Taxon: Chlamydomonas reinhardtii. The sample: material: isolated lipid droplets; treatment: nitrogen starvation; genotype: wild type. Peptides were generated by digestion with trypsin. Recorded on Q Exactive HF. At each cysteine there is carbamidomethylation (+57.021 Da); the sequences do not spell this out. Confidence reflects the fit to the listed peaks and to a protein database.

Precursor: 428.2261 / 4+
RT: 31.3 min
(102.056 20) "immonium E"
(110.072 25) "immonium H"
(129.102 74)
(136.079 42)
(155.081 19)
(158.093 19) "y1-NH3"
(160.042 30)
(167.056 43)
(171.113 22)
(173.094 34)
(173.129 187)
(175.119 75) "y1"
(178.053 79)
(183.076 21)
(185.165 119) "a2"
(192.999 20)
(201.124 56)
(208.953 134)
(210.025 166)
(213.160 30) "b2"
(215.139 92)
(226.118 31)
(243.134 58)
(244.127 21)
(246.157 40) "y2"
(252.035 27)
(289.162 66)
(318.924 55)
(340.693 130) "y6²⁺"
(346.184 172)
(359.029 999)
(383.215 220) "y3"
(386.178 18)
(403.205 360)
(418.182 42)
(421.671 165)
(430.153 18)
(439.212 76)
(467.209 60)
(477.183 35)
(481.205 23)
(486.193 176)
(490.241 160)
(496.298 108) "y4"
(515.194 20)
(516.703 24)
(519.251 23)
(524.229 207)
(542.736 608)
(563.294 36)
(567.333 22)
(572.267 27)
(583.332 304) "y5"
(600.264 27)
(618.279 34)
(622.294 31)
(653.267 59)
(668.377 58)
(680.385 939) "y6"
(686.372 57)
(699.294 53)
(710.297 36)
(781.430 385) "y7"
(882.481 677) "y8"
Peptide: VLEAGDDKTTPSLHAR
Confidence in the match: confident, 99%
Modified residues: none
Formula: C72H120N22O26
Calculated monoisotopic mass: 1708.8744 Da
Matched intensity: 39%
Bond coverage: 9 of 15
From protein: peptidylprolyl isomerase (CHLRE_02g092250v5, A0A2K3E1B6)
Location: 74-89
Protein's organism: Chlamydomonas reinhardtii
Order not fixed by the main ion series: V1-L2, E3-K8